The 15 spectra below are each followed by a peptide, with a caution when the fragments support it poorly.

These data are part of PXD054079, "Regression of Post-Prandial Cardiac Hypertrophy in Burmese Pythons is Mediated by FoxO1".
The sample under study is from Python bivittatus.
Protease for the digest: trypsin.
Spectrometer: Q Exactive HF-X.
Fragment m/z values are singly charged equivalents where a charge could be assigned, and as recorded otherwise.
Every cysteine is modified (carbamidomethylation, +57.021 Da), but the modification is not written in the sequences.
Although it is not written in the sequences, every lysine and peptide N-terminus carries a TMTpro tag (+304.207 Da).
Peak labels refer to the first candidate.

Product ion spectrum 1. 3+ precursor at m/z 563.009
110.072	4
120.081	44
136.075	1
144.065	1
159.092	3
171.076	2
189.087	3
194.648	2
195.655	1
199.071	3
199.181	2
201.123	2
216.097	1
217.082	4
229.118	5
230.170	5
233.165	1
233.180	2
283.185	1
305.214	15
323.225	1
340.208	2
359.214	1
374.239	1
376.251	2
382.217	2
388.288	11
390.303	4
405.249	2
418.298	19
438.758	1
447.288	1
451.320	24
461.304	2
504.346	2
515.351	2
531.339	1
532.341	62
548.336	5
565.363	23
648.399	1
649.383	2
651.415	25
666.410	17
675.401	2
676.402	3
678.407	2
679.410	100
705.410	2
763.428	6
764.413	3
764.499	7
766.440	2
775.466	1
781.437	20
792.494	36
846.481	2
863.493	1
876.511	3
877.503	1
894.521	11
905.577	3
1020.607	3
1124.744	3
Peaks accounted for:
451.32 → y1 +K
565.36 → y2 +N
283.19 → y2^2
666.41 → y3 +T
781.44 → y4 +D
894.52 → y5 +I
418.30 → b1 +I
532.34 → b2 +N
679.41 → b3 +F
792.49 → b4 +I
905.58 → b5 +I
1020.61 → b6 +D
548.34 → y2-17
648.40 → y3-18
649.38 → y3-17
763.43 → y4-18
764.41 → y4-17
382.22 → y4-18^2
876.51 → y5-18
877.50 → y5-17
438.76 → y5-18^2
775.47 → b4-17
390.30 → a1
504.35 → a2
651.42 → a3
764.50 → a4
189.09 → internal DT-28
199.07 → internal DT-18
201.12 → internal ID-28
216.10 → internal TN
217.08 → internal DT
229.12 → internal ID
120.08 → Imm-F
305.21 → intact tag
Best hit: INFIIDTNK selected as M+1 (confidence 0.99)
Backbone bonds with an ion: 8 of 8
Stretches of unproven order: none

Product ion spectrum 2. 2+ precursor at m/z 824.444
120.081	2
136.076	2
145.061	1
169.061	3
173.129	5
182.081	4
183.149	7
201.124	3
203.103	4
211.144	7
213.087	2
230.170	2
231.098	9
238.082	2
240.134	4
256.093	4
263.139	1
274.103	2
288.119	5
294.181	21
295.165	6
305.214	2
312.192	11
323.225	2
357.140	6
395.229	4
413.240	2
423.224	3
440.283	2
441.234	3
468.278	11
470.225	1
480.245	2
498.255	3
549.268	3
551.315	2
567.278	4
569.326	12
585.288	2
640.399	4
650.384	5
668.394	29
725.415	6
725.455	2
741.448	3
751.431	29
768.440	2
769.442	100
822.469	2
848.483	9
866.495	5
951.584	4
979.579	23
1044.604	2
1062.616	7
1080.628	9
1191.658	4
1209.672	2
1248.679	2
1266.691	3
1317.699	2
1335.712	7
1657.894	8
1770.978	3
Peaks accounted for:
182.08 → y1 +Y
295.17 → y2 +L
468.28 → b1 +Y
569.33 → b2 +T
668.39 → b3 +V
769.44 → b4 +T
866.50 → b5 +P
979.58 → b6 +L
1080.63 → b7 +T
1209.67 → b8 +E
1266.69 → b9 +G
551.32 → b2-18
650.38 → b3-18
751.43 → b4-18
848.48 → b5-18
1062.62 → b7-18
1191.66 → b8-18
1248.68 → b9-18
1335.71 → b10-18
440.28 → a1
640.40 → a3
741.45 → a4
951.58 → a6
145.06 → internal GS
173.13 → internal TV-28
183.15 → internal PL-28
201.12 → internal TV
203.10 → internal TE-28
211.14 → internal PL
213.09 → internal TE-18
231.10 → internal TE
256.09 → internal EGS-18
274.10 → internal EGS
288.12 → internal TEG
294.18 → internal TPL-18
312.19 → internal TPL
413.24 → internal TPLT
441.23 → internal PLTE
498.26 → internal PLTEG
585.29 → internal PLTEGS
136.08 → Imm-Y
305.21 → intact tag
Best hit: YTVTPLTEGSLY (confidence 0.99)
Backbone bonds with an ion: 11 of 11
Stretches of unproven order: none

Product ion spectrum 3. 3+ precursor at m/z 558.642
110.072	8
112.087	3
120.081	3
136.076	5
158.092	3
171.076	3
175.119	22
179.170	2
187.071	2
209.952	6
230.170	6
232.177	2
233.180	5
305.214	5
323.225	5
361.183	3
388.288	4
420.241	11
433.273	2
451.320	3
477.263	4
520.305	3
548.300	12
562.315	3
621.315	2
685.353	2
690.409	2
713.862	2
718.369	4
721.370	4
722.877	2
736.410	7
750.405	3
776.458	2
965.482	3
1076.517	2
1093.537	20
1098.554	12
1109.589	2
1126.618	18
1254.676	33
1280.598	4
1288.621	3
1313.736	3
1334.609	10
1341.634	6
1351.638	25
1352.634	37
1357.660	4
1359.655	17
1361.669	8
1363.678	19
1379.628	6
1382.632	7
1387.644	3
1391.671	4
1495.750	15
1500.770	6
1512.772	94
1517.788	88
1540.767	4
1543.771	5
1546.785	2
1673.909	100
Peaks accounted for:
175.12 → y1 +R
361.18 → y3 +GE
1126.62 → y7
1254.68 → y9 +GA
420.24 → b1 +D
477.26 → b2 +G
548.30 → b3 +A
718.37 → b5 +P[Oxidation]G
1313.74 → b7 +YK
750.41 → b9^2 +GE
158.09 → y1-17
776.46 → y4-17
1109.59 → y7-17
520.31 → a3
1673.91 → p
112.09 → Imm-R-17
136.08 → Imm-Y
305.21 → intact tag
Best hit: DGAP[Oxidation]GYKGER (confidence 0.75)

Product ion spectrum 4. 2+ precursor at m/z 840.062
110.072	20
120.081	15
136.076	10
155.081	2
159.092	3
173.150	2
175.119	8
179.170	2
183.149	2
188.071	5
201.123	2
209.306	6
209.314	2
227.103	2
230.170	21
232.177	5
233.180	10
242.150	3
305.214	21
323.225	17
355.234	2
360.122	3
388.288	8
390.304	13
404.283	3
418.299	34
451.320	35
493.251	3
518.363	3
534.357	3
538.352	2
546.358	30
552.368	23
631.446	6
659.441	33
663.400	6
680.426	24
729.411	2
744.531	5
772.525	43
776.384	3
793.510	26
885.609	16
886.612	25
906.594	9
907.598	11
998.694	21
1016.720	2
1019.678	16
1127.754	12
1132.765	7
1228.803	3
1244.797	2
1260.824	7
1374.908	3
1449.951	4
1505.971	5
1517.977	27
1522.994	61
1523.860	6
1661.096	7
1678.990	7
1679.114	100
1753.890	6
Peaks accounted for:
451.32 → y1 +K
552.37 → y2 +T
680.43 → y3 +Q
793.51 → y4 +L
906.59 → y5 +L
1019.68 → y6 +L
1132.77 → y7 +L
1260.82 → y8 +Q
418.30 → b1 +L
546.36 → b2 +Q
659.44 → b3 +L
772.53 → b4 +L
885.61 → b5 +L
998.69 → b6 +L
534.36 → y2-18
663.40 → y3-17
390.30 → a1
518.36 → a2
631.45 → a3
744.53 → a4
242.15 → internal QL
355.23 → internal QLL
305.21 → intact tag
886.61 → b5 13C
907.60 → y5 13C
Best hit: LQLLLLQTK selected as M+1 (confidence 0.99)
Backbone bonds with an ion: 8 of 8
Stretches of unproven order: none

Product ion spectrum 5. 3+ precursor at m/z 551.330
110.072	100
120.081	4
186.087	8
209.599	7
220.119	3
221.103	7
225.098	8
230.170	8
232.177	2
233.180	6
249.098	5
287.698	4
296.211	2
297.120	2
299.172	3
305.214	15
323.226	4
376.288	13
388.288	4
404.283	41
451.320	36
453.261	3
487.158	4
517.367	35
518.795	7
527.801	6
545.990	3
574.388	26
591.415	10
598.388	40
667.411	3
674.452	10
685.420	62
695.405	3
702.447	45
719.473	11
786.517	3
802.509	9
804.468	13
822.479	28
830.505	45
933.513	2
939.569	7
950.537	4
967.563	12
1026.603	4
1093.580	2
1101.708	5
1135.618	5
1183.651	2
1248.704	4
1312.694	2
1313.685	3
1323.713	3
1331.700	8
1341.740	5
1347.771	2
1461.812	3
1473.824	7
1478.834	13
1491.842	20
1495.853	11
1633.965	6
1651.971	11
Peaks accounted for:
451.32 → y1 +K
598.39 → y2 +F
685.42 → y3 +S
822.48 → y4 +H
950.54 → y5 +Q
1135.62 → y7 +GQ
1248.70 → y8 +L
404.28 → b1 +V
517.37 → b2 +L
574.39 → b3 +G
702.45 → b4 +Q
830.51 → b5 +Q
967.56 → b6 +H
527.80 → b7^2 +S
667.41 → y3-18
804.47 → y4-18
933.51 → y5-17
518.80 → b7-18^2
1183.65 → b8-18
376.29 → a1
674.45 → a4
802.51 → a5
939.57 → a6
1651.97 → p
186.09 → internal GQ
225.10 → internal HS
299.17 → internal LGQ
110.07 → Imm-H
120.08 → Imm-F
305.21 → intact tag
Best hit: VLGQQHSFK (confidence 0.99)
Backbone bonds with an ion: 8 of 8
Stretches of unproven order: none

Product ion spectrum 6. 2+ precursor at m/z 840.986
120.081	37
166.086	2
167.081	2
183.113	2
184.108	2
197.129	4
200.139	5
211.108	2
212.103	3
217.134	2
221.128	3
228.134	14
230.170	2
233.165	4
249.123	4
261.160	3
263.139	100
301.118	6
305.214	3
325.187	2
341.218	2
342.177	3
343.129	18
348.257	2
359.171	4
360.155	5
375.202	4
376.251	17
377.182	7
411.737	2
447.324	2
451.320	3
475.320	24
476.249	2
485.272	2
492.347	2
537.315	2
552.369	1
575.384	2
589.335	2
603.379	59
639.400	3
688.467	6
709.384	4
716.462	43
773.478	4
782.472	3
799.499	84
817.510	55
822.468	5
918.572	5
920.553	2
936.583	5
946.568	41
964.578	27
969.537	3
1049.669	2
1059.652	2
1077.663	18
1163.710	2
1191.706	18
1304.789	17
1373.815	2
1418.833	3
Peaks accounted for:
166.09 → y1 +F
263.14 → y2 +P
377.18 → y3 +N
376.25 → b1 +A
475.32 → b2 +V
603.38 → b3 +Q
716.46 → b4 +I
817.51 → b5 +T
964.58 → b6 +F
1077.66 → b7 +L
1191.71 → b8 +N
1304.79 → b9 +L
1418.83 → b10 +N
359.17 → y3-18
360.16 → y3-17
799.50 → b5-18
946.57 → b6-18
1059.65 → b7-18
348.26 → a1
447.32 → a2
575.38 → a3
688.47 → a4
936.58 → a6
1049.67 → a7
1163.71 → a8
184.11 → internal NP-28
200.14 → internal VQ-28
212.10 → internal NP
221.13 → internal TF-28
228.13 → internal VQ
233.17 → internal FL-28
249.12 → internal TF
261.16 → internal FL
325.19 → internal LNP
341.22 → internal VQI
342.18 → internal NLN
375.20 → internal FLN
476.25 → internal TFLN
120.08 → Imm-F
305.21 → intact tag
Best hit: AVQITFLNLNPF (confidence 0.99)
Backbone bonds with an ion: 11 of 11
Stretches of unproven order: none

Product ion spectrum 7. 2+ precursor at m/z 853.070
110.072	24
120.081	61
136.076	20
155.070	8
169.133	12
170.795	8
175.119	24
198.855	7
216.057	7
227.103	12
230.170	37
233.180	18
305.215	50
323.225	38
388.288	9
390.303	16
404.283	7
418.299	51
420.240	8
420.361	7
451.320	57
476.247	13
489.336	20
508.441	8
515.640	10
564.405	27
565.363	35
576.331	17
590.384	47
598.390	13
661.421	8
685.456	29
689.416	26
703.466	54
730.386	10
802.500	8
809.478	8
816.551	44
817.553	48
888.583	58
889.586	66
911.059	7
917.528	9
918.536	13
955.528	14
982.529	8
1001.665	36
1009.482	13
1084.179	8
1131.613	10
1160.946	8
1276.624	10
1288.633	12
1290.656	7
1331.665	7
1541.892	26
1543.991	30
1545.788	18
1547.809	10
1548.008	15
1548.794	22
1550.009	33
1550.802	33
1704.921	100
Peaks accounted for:
451.32 → y1 +K
565.36 → y2 +N
888.58 → y5 +PLL
1001.67 → y6 +L
418.30 → b1 +L
489.34 → b2 +A
590.38 → b3 +T
703.47 → b4 +I
816.55 → b5 +L
661.42 → y3-17
685.46 → b4-18
390.30 → a1
305.22 → intact tag
817.55 → b5 13C
889.59 → y5 13C
Best hit: LATILPLLNK selected as M+1 (confidence 0.99)
Backbone bonds with an ion: 7 of 9
Stretches of unproven order: P6-L8

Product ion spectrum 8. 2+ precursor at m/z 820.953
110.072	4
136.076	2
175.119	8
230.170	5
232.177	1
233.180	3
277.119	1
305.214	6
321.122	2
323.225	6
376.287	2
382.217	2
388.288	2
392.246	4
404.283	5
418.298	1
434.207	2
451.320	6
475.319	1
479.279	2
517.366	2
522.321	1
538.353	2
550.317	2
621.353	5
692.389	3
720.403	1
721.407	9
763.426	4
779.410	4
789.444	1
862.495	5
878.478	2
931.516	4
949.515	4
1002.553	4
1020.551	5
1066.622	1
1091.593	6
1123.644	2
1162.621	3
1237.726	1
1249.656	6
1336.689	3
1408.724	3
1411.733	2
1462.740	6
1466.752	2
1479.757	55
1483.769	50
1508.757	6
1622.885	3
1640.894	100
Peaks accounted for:
175.12 → y1 +R
779.41 → y7
878.48 → y8 +V
1162.62 → y12
1249.66 → y13 +S
392.25 → b1 +S
479.28 → b2 +S
550.32 → b3 +A
621.35 → b4 +A
692.39 → b5 +A
763.43 → b6 +A
862.50 → b7 +V
1091.59 → b10 +SAA
321.12 → y2-17
434.21 → y3-17
931.52 → b8-18
1002.55 → b9-18
522.32 → a3
1640.89 → p
305.21 → intact tag
Best hit: SSAAAAVSAAVLM[Dioxidation]R (confidence 0.90)
Backbone bonds with an ion: 9 of 13
Stretches of unproven order: S8-A10, V11-M13

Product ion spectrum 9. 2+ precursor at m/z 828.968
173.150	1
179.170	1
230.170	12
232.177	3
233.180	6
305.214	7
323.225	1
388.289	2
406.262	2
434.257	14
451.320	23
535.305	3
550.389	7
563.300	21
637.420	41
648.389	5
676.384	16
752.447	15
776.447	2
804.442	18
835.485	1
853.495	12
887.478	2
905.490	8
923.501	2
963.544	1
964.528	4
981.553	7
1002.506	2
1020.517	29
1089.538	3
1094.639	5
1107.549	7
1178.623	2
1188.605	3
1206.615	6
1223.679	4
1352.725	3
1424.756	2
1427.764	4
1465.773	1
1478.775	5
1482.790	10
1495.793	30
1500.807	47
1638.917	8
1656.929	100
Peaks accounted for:
451.32 → y1 +K
550.39 → y2 +V
637.42 → y3 +S
752.45 → y4 +N[Deamidated]
853.50 → y5 +T
981.55 → y6 +Q
1094.64 → y7 +I
1223.68 → y8 +E
434.26 → b1 +E
563.30 → b2 +E
676.38 → b3 +I
804.44 → b4 +Q
905.49 → b5 +T
1020.52 → b6 +N[Deamidated]
1107.55 → b7 +S
1206.62 → b8 +V
835.49 → y5-18
963.54 → y6-18
964.53 → y6-17
887.48 → b5-18
1002.51 → b6-18
1089.54 → b7-18
1188.61 → b8-18
406.26 → a1
535.31 → a2
648.39 → a3
776.45 → a4
1178.62 → a8
1656.93 → p
305.21 → intact tag
Best hit: EEIQTN[Deamidated]SVK (confidence 0.99)
Backbone bonds with an ion: 8 of 8
Stretches of unproven order: none

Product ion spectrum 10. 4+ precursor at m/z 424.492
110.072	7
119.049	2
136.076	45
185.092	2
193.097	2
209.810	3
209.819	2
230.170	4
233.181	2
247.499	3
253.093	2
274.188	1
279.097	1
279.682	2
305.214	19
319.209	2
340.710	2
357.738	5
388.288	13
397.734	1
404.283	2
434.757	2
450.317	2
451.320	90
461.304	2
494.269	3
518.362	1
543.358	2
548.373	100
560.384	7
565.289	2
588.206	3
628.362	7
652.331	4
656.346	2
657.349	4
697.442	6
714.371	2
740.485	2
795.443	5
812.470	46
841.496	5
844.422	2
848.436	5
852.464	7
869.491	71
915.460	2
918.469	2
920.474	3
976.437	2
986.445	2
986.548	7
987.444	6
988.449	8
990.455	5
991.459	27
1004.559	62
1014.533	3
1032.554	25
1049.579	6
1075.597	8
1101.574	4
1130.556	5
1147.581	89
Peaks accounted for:
451.32 → y1 +K
548.37 → y2 +P
404.28 → b1 +V
560.38 → b2 +R
697.44 → b3 +H
812.47 → b4 +N[Deamidated]
869.49 → b5 +G
1032.55 → b6 +Y
1147.58 → b7 +D
543.36 → b2-17
340.71 → b3-17^2
795.44 → b4-17
397.73 → b4-18^2
852.46 → b5-17
1130.56 → b7-17
565.29 → b7-18^2
841.50 → a5
1004.56 → a6
253.09 → internal HN[Deamidated]
279.10 → internal YD
110.07 → Imm-H
136.08 → Imm-Y
305.21 → intact tag
Best hit: VRHN[Deamidated]GYDPK (confidence 0.99)
Backbone bonds with an ion: 8 of 8
Stretches of unproven order: none

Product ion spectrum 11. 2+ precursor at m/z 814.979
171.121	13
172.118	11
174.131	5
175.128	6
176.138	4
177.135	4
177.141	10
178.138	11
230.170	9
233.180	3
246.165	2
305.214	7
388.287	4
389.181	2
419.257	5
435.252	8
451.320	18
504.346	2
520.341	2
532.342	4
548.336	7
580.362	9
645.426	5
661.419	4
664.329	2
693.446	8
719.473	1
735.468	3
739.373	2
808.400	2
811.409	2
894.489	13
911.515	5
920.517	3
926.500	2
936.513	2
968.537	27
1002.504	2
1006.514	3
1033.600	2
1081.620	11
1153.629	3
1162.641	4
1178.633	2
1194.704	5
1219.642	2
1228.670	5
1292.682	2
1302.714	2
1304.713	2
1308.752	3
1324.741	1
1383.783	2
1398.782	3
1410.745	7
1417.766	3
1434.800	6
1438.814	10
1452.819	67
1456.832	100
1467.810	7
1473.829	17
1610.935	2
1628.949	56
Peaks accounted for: none
Best hit: unidentified

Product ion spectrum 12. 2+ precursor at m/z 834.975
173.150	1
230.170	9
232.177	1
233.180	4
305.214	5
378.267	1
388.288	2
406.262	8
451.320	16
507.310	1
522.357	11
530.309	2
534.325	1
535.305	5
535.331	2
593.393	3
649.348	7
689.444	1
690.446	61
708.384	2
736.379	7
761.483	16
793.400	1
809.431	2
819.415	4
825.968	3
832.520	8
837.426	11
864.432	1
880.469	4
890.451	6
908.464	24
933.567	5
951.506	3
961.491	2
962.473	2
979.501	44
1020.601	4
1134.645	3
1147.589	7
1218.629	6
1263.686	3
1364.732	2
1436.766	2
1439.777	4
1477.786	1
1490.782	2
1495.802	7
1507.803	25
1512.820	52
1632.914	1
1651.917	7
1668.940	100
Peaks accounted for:
451.32 → y1 +K
522.36 → y2 +A
593.39 → y3 +A
690.45 → y4 +P
761.48 → y5 +A
832.52 → y6 +A
933.57 → y7 +T
1020.60 → y8 +S
1134.65 → y9 +N
1263.69 → y10 +E
406.26 → b1 +T
535.31 → b2 +E
649.35 → b3 +N
736.38 → b4 +S
837.43 → b5 +T
908.46 → b6 +A
979.50 → b7 +A
1147.59 → b9 +PA
1218.63 → b10 +A
819.42 → b5-18
890.45 → b6-18
961.49 → b7-18
962.47 → b7-17
378.27 → a1
507.31 → a2
708.38 → a4
809.43 → a5
880.47 → a6
951.51 → a7
825.97 → p-18^2
1668.94 → p
305.21 → intact tag
Best hit: TENSTAAPAAK (confidence 0.99)
Backbone bonds with an ion: 10 of 10
Stretches of unproven order: none

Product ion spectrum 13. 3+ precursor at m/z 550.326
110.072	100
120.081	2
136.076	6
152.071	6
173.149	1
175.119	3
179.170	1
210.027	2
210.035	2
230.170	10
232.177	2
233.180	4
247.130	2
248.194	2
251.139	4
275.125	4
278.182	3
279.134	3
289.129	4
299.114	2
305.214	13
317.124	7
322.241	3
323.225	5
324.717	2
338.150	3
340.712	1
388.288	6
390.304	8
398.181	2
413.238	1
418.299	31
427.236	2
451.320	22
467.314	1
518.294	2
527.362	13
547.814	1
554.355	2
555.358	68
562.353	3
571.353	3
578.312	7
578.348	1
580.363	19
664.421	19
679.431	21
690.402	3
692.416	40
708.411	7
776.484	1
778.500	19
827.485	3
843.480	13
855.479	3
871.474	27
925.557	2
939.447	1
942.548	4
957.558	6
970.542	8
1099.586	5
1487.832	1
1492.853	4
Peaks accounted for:
451.32 → y1 +K
580.36 → y2 +E
679.43 → y3 +V
778.50 → y4 +V
547.81 → y6^2 +H[Oxidation]Y
418.30 → b1 +I
555.36 → b2 +H
278.18 → b2^2
708.41 → b3 +H[Oxidation]
871.47 → b4 +Y
970.54 → b5 +V
562.35 → y2-18
690.40 → b3-18
427.24 → b4-18^2
390.30 → a1
527.36 → a2
843.48 → a4
942.55 → a5
289.13 → internal H[Oxidation]Y-28
317.12 → internal H[Oxidation]Y
110.07 → Imm-H
136.08 → Imm-Y
305.21 → intact tag
Best hit: IHH[Oxidation]YVVEK (confidence 0.45)

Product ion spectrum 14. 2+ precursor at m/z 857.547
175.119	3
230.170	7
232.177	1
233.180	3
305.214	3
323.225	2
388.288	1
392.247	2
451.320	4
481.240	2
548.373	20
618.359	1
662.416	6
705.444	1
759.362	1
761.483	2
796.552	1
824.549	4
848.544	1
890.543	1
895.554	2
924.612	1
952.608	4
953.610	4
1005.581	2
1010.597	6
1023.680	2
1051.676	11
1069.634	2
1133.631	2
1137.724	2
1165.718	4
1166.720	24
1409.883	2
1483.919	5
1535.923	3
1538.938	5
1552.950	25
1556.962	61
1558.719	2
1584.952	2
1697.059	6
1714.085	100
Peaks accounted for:
451.32 → y1 +K
548.37 → y2 +P
662.42 → y3 +N
761.48 → y4 +V
392.25 → b1 +S
824.55 → b2 +K
952.61 → b3 +Q
1051.68 → b4 +V
1165.72 → b5 +N
796.55 → a2
924.61 → a3
1023.68 → a4
1137.72 → a5
305.21 → intact tag
953.61 → b3 13C
1166.72 → b5 13C
Best hit: SKQVNPK selected as M+1 (confidence 0.99)
Backbone bonds with an ion: 6 of 6
Stretches of unproven order: none

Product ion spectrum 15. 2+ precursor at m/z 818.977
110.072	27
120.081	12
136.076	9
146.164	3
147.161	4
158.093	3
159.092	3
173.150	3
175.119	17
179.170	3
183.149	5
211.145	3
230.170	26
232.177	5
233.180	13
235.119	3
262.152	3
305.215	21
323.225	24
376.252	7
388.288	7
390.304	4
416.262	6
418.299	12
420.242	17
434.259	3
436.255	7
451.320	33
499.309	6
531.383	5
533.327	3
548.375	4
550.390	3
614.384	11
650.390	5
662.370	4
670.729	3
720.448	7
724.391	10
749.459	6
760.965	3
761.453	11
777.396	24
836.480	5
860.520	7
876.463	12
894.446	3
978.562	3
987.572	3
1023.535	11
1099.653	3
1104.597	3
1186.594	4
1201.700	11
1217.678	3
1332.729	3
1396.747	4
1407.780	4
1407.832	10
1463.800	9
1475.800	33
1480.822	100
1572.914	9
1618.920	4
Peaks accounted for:
175.12 → y1 +R
416.26 → y3 +IQ
1099.65 → y9
436.26 → b1 +M
650.39 → b3 +TL
749.46 → b4 +V
978.56 → b6 +QT
158.09 → y1-17
305.22 → intact tag
Best hit: MTLVQTLEIQR selected as M+1 (confidence 0.90)
Backbone bonds with an ion: 7 of 10
Stretches of unproven order: Q5-T6, L7-E8, I9-Q10